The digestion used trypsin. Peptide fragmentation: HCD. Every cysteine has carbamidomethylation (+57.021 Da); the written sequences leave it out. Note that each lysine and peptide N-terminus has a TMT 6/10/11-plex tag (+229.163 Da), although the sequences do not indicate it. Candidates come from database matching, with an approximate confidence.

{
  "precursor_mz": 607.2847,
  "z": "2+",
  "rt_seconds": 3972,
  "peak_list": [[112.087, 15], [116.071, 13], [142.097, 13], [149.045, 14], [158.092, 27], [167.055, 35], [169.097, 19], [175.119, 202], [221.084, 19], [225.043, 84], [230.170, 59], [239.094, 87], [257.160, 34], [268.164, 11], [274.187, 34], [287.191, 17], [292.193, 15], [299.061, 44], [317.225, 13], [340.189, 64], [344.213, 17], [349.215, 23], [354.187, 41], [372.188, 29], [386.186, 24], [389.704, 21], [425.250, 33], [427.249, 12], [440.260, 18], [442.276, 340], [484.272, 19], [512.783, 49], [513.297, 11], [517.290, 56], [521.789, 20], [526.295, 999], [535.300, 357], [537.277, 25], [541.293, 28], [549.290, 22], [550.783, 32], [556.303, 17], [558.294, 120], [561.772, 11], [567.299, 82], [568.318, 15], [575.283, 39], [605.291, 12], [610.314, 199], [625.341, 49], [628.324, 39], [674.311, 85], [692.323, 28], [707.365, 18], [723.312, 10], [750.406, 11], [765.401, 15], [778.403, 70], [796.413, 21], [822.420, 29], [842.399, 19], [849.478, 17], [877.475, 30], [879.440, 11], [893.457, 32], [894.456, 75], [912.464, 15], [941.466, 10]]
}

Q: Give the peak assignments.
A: 112.09 imm. R-NH3; 158.09 y1-NH3; 175.12 y1; 230.17 cleaved tag; 257.16 y2-NH3; 268.16 internal-PAV; 274.19 y2; 287.19 b1; 344.21 b2; 425.25 y4-NH3; 427.25 b3-CH4SO; 442.28 y4; 484.27 b4-CH4SO; 541.29 b5-CH4SO; 558.29 parent-H3PO4²⁺; 568.32 y6-H3PO4; 575.28 parent-CH4SO²⁺; 605.29 b5; 625.34 y7-H3PO4; 674.31 b6-H3PO4; 723.31 y7; 842.40 b8-H3PO4; 941.47 b9-H3PO4

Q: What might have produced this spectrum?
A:
1. GGM(ox)GGS(ph)PAVR - very strong

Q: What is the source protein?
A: Coiled-coil domain-containing protein 39 (CCDC39, A8IQE0), residues 879 to 888 (shared; other genes: 1).